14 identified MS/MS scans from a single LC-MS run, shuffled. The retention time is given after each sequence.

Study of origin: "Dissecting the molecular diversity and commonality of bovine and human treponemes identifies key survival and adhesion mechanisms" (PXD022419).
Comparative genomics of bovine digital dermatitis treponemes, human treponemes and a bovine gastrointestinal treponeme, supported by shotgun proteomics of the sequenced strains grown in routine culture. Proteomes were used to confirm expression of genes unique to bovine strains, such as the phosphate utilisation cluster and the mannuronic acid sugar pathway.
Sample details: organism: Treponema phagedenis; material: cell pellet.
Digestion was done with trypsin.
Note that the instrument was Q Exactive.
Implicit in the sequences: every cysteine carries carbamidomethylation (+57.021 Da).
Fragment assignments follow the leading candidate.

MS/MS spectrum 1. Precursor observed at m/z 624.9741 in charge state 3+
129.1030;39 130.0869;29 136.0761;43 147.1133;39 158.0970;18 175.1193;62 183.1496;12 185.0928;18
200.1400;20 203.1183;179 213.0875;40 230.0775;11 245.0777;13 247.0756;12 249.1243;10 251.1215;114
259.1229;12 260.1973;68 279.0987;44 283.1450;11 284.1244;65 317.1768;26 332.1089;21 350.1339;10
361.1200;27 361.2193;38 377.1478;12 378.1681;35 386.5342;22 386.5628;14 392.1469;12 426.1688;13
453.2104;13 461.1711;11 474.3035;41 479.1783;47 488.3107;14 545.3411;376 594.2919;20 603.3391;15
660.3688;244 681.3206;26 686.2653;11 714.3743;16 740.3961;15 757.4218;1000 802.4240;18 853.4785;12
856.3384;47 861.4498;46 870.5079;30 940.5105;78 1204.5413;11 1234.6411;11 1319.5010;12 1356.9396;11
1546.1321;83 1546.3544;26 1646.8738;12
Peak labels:
175.1193,y1
361.2193,y3
474.3035,y4
545.3411,y5
660.3688,y6
757.4218,y7
870.5079,y8
279.0987,b2
378.1681,b3
856.3384,b7
740.3961,y7-NH3
853.4785,y8-NH3
185.0928,int. PD-CO
213.0875,int. PD
245.0777,int. DE
284.1244,int. PDA
332.1089,int. SDE
350.1339,int. FSD
392.1469,int. DEF
479.1783,int. FSDE
136.0761,immonium Y
Putative peptide: YDVFSDEFIPDALSVR
P(correct): 99%
Retention time: 76.9 min

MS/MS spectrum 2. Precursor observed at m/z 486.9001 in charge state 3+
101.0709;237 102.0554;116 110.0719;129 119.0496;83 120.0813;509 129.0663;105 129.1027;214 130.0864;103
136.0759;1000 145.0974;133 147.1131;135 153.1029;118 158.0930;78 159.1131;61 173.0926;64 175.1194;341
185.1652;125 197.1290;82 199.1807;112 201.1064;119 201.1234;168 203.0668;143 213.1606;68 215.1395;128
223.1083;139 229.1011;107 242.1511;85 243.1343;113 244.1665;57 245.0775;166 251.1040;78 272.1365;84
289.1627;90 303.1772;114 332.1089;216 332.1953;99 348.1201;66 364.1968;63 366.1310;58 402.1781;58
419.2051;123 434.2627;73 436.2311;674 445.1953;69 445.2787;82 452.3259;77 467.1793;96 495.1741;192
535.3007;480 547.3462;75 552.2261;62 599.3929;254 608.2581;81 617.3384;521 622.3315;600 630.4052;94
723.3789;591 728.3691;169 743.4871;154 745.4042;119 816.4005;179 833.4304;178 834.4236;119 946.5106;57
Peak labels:
175.1194,y1
289.1627,y2
436.2311,y3
535.3007,y4
622.3315,y5
723.3789,y6
251.1040,b2
366.1310,b3
495.1741,b4
608.2581,b5
158.0930,y1-NH3
272.1365,y2-NH3
419.2051,y3-NH3
833.4304,y7-H2O
946.5106,y8-H2O
348.1201,b3-H2O
223.1083,a2
467.1793,a4
203.0668,int. SD
215.1395,int. EL-CO
242.1511,int. LQ
243.1343,int. EL
245.0775,int. DE
332.1089,int. SDE
445.1953,int. SDEL
101.0709,immonium Q
102.0554,immonium E
120.0813,immonium F
136.0759,immonium Y
Putative peptide: YSDELQTSVFNR
P(correct): 99%
Further peaks fit a co-eluting peptide: KPLLFIQGGSLGAR (3+, m/z 486.29): y3 303.1772, b4 452.3259, b5 599.3929, y7 617.3384
Retention time: 47.8 min

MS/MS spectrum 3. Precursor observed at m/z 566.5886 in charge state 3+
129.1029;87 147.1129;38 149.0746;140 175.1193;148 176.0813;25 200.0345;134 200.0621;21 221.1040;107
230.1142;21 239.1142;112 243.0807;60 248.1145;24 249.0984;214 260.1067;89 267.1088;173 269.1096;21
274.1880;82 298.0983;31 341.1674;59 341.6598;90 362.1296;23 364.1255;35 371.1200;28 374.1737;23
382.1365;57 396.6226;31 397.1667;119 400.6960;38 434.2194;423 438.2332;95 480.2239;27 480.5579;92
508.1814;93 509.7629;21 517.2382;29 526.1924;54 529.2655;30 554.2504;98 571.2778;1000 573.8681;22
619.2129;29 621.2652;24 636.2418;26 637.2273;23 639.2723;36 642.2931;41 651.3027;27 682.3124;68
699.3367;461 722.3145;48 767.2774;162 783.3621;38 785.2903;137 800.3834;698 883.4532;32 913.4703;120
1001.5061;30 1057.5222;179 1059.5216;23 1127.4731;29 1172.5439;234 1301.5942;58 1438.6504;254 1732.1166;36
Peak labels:
175.1193,y1
274.1880,y2
434.2194,y3
571.2778,y4
699.3367,y5
800.3834,y6
400.6960,y6++
913.4703,y7
1057.5222,y9
529.2655,y9++
1172.5439,y10
1301.5942,y11
651.3027,y11++
1438.6504,y12
480.2239,y12+++
260.1067,b2
397.1667,b3
785.2903,b7
1127.4731,b10
554.2504,y4-NH3
682.3124,y5-NH3
341.6598,y5-NH3++
783.3621,y6-NH3
642.2931,y11-H2O++
243.0807,b2-NH3
767.2774,b7-H2O
230.1142,int. TQ
239.1142,int. HE-CO
249.0984,int. HE-H2O
267.1088,int. HE
298.0983,int. HC
364.1255,int. HED-H2O
382.1365,int. HED
Putative peptide: MQHEDGSITQHCVR
P(correct): 99%
Retention time: 20.0 min

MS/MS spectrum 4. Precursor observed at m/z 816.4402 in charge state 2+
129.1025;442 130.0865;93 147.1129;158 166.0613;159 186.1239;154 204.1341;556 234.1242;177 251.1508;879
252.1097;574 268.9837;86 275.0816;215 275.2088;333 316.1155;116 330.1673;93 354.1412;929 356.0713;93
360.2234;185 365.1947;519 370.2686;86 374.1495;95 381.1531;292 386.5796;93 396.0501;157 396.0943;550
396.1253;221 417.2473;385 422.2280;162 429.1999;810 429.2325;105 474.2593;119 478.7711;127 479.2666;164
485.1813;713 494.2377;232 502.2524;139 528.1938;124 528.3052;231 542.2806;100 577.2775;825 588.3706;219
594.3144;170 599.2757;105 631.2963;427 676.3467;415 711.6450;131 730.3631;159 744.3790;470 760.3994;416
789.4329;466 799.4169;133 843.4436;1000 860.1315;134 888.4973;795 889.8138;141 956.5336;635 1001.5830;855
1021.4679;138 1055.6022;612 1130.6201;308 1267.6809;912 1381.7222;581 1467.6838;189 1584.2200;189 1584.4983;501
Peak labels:
147.1129,y1
204.1341,y2
360.2234,y4
417.2473,y5
577.2775,y6
676.3467,y7
789.4329,y8
888.4973,y9
1001.5830,y10
1130.6201,y11
1267.6809,y12
1381.7222,y13
251.1508,b2
365.1947,b3
502.2524,b4
631.2963,b5
744.3790,b6
843.4436,b7
422.2280,b7++
956.5336,b8
478.7711,b8++
1055.6022,b9
528.3052,b9++
129.1025,y1-H2O
130.0865,y1-NH3
186.1239,y2-H2O
330.1673,y7-NH3++
474.2593,a4
252.1097,int. HN
275.0816,int. CGG
374.1495,int. VCGG
381.1531,int. NHE
494.2377,int. NHEI
Putative peptide: LHNHEIVLVCGGVGK
P(correct): 99%
Retention time: 32.9 min

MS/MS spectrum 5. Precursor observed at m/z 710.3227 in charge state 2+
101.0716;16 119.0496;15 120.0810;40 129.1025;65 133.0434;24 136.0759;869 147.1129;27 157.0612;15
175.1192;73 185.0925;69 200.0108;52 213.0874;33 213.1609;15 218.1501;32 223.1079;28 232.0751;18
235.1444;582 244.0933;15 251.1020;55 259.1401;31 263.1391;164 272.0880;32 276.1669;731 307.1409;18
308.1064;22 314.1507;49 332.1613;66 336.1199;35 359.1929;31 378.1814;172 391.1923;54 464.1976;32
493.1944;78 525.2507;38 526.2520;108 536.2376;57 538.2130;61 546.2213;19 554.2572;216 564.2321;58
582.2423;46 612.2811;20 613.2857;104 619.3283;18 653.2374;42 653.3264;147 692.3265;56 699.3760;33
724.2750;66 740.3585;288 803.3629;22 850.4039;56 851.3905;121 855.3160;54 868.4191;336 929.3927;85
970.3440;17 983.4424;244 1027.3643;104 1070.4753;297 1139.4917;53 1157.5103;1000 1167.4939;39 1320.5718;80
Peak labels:
175.1192,y1
276.1669,y2
391.1923,y3
554.2572,y4
653.3264,y5
740.3585,y6
868.4191,y7
983.4424,y8
1070.4753,y9
1157.5103,y10
1320.5718,y11
263.1391,b2
259.1401,y2-NH3
850.4039,y7-H2O
851.3905,y7-NH3
1139.4917,y10-H2O
332.1613,b3-H2O
235.1444,a2
223.1079,int. YS-CO
244.0933,int. DQ
251.1020,int. YS
101.0716,immonium Q
136.0759,immonium Y
Putative peptide: VYSSDQSVYDTR
P(correct): 99%
Retention time: 31.0 min

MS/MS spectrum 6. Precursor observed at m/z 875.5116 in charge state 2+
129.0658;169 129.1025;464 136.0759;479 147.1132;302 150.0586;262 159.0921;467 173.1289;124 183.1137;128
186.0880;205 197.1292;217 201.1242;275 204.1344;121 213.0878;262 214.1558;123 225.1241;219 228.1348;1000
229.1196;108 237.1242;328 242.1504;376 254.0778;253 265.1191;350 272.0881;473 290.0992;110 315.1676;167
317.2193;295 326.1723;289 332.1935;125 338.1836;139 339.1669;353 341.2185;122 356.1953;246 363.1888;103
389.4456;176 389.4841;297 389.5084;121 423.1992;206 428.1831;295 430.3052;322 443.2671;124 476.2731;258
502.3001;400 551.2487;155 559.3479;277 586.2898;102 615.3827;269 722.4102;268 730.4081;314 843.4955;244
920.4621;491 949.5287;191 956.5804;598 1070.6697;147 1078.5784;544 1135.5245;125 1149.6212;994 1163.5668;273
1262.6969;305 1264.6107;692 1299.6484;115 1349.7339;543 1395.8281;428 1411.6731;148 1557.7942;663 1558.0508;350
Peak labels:
147.1132,y1
204.1344,y2
332.1935,y3
502.3001,y5
615.3827,y6
730.4081,y7
843.4955,y8
956.5804,y9
242.1504,b2
356.1953,b3
129.1025,y1-H2O
315.1676,y3-NH3
225.1241,b2-NH3
338.1836,b3-H2O
339.1669,b3-NH3
551.2487,b5-NH3
214.1558,a2
326.1723,int. PDL
Putative peptide: QLNPDLILLDIGIQGK
P(correct): 99%
Retention time: 77.4 min

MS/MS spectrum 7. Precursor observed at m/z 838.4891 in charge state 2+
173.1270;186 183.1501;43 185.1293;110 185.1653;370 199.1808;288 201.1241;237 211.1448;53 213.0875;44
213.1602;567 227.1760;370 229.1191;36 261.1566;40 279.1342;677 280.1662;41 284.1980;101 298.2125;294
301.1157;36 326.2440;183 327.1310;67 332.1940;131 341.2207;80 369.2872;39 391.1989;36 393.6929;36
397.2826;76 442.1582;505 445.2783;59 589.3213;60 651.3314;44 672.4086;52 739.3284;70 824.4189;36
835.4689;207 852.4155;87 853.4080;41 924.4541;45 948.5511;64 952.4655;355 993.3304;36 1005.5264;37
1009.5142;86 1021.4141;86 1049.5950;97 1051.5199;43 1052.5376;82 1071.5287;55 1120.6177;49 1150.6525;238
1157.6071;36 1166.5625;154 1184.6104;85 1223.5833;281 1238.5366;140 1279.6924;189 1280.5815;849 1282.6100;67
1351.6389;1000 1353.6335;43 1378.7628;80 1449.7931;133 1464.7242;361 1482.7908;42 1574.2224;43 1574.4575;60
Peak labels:
261.1566,y2
332.1940,y3
445.2783,y4
672.4086,y6
835.4689,y7
948.5511,y8
1049.5950,y9
1150.6525,y10
1279.6924,y11
1378.7628,y12
1449.7931,y13
227.1760,b2
298.2125,b3
397.2826,b4
199.1808,a2
369.2872,a4
284.1980,int. LAV
341.2207,int. NLI
391.1989,int. LYN
Putative peptide: ILAVETTLYNLIANK
P(correct): 99%
Further peaks fit a co-eluting peptide: VIIAGGDVDTFEEAIK (2+, m/z 838.94): b2 213.1602, b3 326.2440, y5 589.3213, y8 952.4655, y10 1166.5625, y11 1223.5833, y13 1351.6389, y14 1464.7242
Retention time: 77.7 min

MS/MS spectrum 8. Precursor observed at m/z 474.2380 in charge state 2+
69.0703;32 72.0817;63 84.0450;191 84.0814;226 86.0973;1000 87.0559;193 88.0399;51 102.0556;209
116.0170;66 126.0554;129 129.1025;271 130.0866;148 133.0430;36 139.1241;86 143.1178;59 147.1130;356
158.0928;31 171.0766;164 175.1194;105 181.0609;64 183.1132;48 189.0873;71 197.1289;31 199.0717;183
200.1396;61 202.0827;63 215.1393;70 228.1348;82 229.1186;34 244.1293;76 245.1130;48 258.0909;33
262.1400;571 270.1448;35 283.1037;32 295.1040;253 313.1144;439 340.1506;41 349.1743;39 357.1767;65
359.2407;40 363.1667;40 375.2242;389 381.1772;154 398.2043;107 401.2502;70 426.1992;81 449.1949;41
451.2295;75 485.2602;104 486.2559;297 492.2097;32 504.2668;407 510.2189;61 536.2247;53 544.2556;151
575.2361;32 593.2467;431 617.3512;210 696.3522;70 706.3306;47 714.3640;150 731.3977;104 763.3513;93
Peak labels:
147.1130,y1
262.1400,y2
375.2242,y3
504.2668,y4
617.3512,y5
731.3977,y6
129.1025,y1-H2O
130.0866,y1-NH3
244.1293,y2-H2O
245.1130,y2-NH3
486.2559,y4-H2O
714.3640,y6-NH3
199.0717,b2-H2O
313.1144,b3-H2O
426.1992,b4-H2O
102.0556,a1
189.0873,a2
200.1396,int. NL-CO
202.0827,int. SN
228.1348,int. NL
229.1186,int. ID
357.1767,int. NLE
84.0450,immonium E-H2O
84.0814,immonium K-NH3
86.0973,immonium L/I
87.0559,immonium N
88.0399,immonium D
Putative peptide: ESNLEIDK
P(correct): 99%
Retention time: 27.0 min

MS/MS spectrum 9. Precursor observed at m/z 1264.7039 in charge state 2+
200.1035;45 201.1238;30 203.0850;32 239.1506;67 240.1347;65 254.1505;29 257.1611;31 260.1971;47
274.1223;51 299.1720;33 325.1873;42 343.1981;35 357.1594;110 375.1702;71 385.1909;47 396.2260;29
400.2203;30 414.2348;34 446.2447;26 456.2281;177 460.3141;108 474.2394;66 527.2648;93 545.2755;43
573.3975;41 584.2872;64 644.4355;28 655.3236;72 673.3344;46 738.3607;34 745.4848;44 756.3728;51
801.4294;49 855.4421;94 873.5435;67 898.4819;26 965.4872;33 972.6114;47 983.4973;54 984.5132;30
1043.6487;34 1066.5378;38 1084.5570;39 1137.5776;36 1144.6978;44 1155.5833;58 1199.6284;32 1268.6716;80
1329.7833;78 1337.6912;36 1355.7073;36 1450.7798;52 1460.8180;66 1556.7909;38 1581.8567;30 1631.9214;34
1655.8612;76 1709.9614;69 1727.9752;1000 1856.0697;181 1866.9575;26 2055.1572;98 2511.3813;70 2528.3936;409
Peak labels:
260.1971,y2
460.3141,y4
573.3975,y5
644.4355,y6
745.4848,y7
873.5435,y8
972.6114,y9
1043.6487,y10
1144.6978,y11
1329.7833,y13
1460.8180,y14
1727.9752,y17
1856.0697,y18
2055.1572,y20
203.0850,b2
274.1223,b3
375.1702,b4
474.2394,b5
545.2755,b6
673.3344,b7
801.4294,b8
898.4819,b9
1199.6284,b12
1556.7909,b16
1655.8612,b17
1709.9614,y17-H2O
357.1594,b4-H2O
456.2281,b5-H2O
527.2648,b6-H2O
655.3236,b7-H2O
1866.9575,b19-H2O
446.2447,a5
2528.3936,parent
200.1035,int. AQ
201.1238,int. TV
257.1611,int. QK
299.1720,int. VAQ
343.1981,int. AATV
400.2203,int. TVAQ
414.2348,int. QTAI
584.2872,int. PGLMGQ
Putative peptide: MAATVAQKPGLMGQTAVQTAISILK
P(correct): 99%
Retention time: 67.4 min

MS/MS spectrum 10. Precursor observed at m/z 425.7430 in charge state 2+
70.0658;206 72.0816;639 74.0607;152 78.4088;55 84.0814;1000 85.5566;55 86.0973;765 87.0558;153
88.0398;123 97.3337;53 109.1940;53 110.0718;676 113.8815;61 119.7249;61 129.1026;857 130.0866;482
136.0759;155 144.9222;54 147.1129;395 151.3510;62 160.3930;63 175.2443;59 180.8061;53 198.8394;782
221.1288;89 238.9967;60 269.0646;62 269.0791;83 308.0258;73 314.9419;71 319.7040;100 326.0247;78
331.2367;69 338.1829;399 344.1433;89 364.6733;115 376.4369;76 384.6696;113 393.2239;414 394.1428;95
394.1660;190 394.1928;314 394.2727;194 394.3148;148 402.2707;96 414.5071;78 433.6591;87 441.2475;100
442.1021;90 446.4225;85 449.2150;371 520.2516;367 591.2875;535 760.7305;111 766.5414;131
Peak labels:
147.1129,y1
331.2367,y3
402.2707,y4
319.7040,y6++
449.2150,b4
520.2516,b5
591.2875,b6
129.1026,y1-H2O
130.0866,y1-NH3
338.1829,int. TVH
393.2239,int. HAAL
72.0816,immonium V
74.0607,immonium T
84.0814,immonium K-NH3
86.0973,immonium L/I
110.0718,immonium H
Putative peptide: (-17.03)-QTVHAALK
P(correct): 95%
Retention time: 16.5 min

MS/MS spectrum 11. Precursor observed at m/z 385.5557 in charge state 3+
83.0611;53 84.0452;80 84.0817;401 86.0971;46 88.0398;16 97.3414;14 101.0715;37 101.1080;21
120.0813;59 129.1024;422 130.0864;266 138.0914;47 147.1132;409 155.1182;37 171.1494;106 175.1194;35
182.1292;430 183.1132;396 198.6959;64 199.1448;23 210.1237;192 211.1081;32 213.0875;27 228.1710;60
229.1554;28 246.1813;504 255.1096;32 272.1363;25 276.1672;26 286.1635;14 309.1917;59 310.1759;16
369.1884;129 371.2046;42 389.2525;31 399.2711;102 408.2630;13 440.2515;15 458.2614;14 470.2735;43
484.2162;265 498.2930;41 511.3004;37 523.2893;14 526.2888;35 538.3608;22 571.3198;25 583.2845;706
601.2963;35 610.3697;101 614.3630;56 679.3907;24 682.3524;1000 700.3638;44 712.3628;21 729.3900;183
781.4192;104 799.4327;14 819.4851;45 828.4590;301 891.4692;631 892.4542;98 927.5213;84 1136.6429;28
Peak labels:
147.1132,y1
246.1813,y2
458.2614,y4
614.3630,y5
729.3900,y6
828.4590,y7
927.5213,y8
129.1024,y1-H2O
130.0864,y1-NH3
228.1710,y2-H2O
229.1554,y2-NH3
440.2515,y4-H2O
712.3628,y6-NH3
210.1237,b2-H2O
211.1081,b2-NH3
309.1917,b3-H2O
310.1759,b3-NH3
408.2630,b4-H2O
523.2893,b5-H2O
679.3907,b6-H2O
891.4692,b8-H2O
892.4542,b8-NH3
101.0715,a1
369.1884,int. DRP
371.2046,int. VDR
470.2735,int. VVDR
484.2162,int. DRPD
84.0452,immonium Q-NH3
84.0817,immonium K-NH3
88.0398,immonium D
101.1080,immonium K
Putative peptide: QVVVDRPDVK
P(correct): 99%
Retention time: 25.2 min

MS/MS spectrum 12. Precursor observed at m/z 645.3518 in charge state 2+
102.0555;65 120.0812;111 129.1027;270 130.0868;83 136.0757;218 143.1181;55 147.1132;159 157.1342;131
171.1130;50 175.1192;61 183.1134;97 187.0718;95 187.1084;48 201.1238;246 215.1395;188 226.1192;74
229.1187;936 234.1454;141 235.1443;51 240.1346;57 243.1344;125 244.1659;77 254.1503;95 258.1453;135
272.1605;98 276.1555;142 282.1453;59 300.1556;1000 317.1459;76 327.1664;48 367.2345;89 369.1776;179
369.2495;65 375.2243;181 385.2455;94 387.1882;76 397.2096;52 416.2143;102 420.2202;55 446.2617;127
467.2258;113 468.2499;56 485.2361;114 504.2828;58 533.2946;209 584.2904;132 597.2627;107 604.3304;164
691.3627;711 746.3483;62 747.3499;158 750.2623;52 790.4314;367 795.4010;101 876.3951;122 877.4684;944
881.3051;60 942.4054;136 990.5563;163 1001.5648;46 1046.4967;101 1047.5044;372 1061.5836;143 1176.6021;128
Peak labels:
147.1132,y1
276.1555,y2
375.2243,y3
446.2617,y4
533.2946,y5
604.3304,y6
691.3627,y7
790.4314,y8
877.4684,y9
990.5563,y10
1061.5836,y11
1176.6021,y12
229.1187,b2
300.1556,b3
129.1027,y1-H2O
130.0868,y1-NH3
258.1453,y2-H2O
282.1453,b3-H2O
201.1238,a2
272.1605,a3
143.1181,int. AV-CO
171.1130,int. AV
187.0718,int. DA
187.1084,int. SV
317.1459,int. SASA
387.1882,int. DALS
102.0555,immonium E
Putative peptide: IDALSVSASAVEK
P(correct): 99%
Retention time: 45.5 min

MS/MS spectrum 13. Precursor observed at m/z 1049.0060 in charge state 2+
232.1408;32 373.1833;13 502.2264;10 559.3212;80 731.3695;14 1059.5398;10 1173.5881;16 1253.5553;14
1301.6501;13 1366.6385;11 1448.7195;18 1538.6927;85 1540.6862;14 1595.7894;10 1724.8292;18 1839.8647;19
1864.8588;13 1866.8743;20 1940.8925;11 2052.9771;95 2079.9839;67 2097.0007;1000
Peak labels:
232.1408,y2
559.3212,y5
731.3695,y7
1059.5398,y10
1173.5881,y11
1301.6501,y12
1448.7195,y13
1595.7894,y14
1724.8292,y15
1839.8647,y16
373.1833,b3
502.2264,b4
1253.5553,b10
1366.6385,b11
1538.6927,b13
2097.0007,parent
Putative peptide: TRDEFFQNTNIGDVVEGR
P(correct): 99%
Retention time: 53.8 min

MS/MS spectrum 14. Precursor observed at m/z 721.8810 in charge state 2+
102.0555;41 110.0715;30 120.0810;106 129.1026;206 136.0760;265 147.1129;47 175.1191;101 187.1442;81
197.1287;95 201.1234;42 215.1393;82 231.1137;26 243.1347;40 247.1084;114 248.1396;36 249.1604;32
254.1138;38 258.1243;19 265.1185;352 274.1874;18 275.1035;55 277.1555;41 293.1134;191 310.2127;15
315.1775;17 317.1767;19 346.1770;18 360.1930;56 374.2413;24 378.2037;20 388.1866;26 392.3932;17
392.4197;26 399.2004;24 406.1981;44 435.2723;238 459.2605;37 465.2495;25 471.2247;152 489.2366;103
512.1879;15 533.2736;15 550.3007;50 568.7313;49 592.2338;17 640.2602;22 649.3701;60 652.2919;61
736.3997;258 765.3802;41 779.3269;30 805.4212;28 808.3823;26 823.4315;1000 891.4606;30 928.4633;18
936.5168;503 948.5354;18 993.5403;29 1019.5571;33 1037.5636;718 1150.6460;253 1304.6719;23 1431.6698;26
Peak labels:
175.1191,y1
435.2723,y3
550.3007,y4
649.3701,y5
736.3997,y6
823.4315,y7
936.5168,y8
1037.5636,y9
1150.6460,y10
293.1134,b2
406.1981,b3
533.2736,y4-NH3
360.1930,y6-NH3++
805.4212,y7-H2O
1019.5571,y9-H2O
275.1035,b2-H2O
388.1866,b3-H2O
489.2366,b4-H2O
102.0555,a1
265.1185,a2
378.2037,a3
187.1442,int. LT-CO
197.1287,int. LT-H2O
201.1234,int. LS
215.1393,int. LT
249.1604,int. YL-CO
277.1555,int. YL
120.0810,immonium F
136.0760,immonium Y
Putative peptide: EYLTLSSVDFIR
P(correct): 99%
Retention time: 67.0 min